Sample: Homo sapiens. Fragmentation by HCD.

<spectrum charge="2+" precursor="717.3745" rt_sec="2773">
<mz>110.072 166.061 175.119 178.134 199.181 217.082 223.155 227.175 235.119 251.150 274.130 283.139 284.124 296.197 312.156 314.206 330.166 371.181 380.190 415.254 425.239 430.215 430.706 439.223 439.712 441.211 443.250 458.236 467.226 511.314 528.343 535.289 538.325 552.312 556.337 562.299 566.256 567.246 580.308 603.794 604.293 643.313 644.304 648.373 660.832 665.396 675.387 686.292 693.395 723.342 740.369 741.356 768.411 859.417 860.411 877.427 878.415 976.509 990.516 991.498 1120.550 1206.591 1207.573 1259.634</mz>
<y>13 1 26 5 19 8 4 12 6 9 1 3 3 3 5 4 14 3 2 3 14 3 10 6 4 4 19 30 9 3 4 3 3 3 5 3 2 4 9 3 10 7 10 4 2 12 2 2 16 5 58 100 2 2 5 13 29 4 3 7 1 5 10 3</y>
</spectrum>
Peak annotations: 741.356 (y7); 458.236 (y4); 878.415 (y8); 175.119 (y1); 443.250 (b4); 199.181 (a2); 693.395 (b6); 425.239 (b4-H2O); 330.166 (int. ISE); 110.072 (Imm-H); 227.175 (b2); 665.396 (a6); 430.706 (y8-H2O(2+)); 1207.573 (y11); 604.293 (y11(2+)); 644.304 (y6); 251.150 (int. IH); 467.226 (int. SEIH); 217.082 (int. SE); 991.498 (y9); 235.119 (int. HP); 312.156 (int. ISE-H2O); 860.411 (y8-H2O); 723.342 (y7-H2O); 556.337 (b5); 439.712 (y8(2+)); 314.206 (b3); 528.343 (a5); 223.155 (int. IH-CO); 441.211 (y4-NH3); 976.509 (b9); 567.246 (int. PGQ(+0.98)PAD); 538.325 (b5-H2O); 371.181 (y7(2+)); 415.254 (a4); 296.197 (b3-H2O); 1259.634 (b12); 284.124 (int. PGQ(+0.98)); 675.387 (b6-H2O); 660.832 (y12(2+)); 1120.550 (y10)
Top hit: LISEIHPGQ(+0.98)PADR (firm)
Mass error: +2.4 ppm
Matched intensity: 76%
Species: Homo sapiens
Precursor neutral mass: 1432.734 Da
Residues whose order the peaks leave open: G8-Q9, P10-D12